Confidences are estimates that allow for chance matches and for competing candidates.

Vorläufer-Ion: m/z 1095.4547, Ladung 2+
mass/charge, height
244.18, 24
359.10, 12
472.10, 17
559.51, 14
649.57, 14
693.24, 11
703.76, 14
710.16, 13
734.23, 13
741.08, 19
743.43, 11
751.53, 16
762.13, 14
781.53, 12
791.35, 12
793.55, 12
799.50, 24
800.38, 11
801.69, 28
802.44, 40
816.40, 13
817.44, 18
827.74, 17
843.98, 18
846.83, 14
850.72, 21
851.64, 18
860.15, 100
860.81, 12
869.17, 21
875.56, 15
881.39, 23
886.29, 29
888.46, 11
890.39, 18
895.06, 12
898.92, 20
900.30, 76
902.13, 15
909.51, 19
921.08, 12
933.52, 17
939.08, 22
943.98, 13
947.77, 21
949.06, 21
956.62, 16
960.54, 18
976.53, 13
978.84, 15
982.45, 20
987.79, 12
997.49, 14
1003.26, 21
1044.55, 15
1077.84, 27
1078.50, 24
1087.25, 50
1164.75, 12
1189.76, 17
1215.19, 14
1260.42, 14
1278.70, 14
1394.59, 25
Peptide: IDENPLDDNSEEEMEDAPK
Conf.: 0.40
Peak annotations:
- y2, 244.18
- b4, 472.10
- y5, 559.51
- y14-H2O^2+ or y7-NH3, 802.44
- y15^2+, 860.15
- prec-NH3^2+, 1087.25
- y11, 1278.70

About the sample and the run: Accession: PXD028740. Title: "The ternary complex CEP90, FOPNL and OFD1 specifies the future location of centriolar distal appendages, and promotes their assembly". The sample was prepared from Homo sapiens. Sample conditions: strain: HEK293 Flp-In T-REx; material: centrosome-nucleus complexes; extract: streptavidin pull-down (BioID). Peptides were produced with trypsin as the protease. Which instrument and fragmentation? Orbitrap Fusion and CID. Expect fragment mass errors of up to 0.5 m/z.